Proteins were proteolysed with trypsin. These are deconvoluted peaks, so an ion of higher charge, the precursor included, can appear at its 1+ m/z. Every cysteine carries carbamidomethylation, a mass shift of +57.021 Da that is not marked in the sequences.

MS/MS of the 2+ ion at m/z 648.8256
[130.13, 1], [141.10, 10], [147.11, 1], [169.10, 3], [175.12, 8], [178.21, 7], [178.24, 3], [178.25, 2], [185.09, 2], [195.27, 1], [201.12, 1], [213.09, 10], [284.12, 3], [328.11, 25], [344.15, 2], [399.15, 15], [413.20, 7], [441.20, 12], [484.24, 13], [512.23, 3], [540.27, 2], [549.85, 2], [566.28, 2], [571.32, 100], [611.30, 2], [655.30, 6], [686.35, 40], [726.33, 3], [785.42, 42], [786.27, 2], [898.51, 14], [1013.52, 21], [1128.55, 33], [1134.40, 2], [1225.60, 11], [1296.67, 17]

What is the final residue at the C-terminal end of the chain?
Arginine (R)

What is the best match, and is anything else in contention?
APDDLVDPVAER (confidence 0.99)

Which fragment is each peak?
a2 141.10, b2 169.10, y1 175.12, int PD-CO 185.09, int PD 213.09, b3 284.12, int PDD 328.11, int DDL 344.15, b4 399.15, int PDDL 441.20, a5 484.24, b5 512.23, int PDDLV 540.27, y5 571.32, b6 611.30, int PDDLVD 655.30, y6 686.35, b7 726.33, y7 785.42, y9 1013.52, y10 1128.55, y11 1225.60

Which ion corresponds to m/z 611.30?
m/z 611.30, ion b6, the first 6 residues (APDDLV), charge 1+.

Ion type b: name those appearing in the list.
b2, b3, b4, b5, b6 and b7.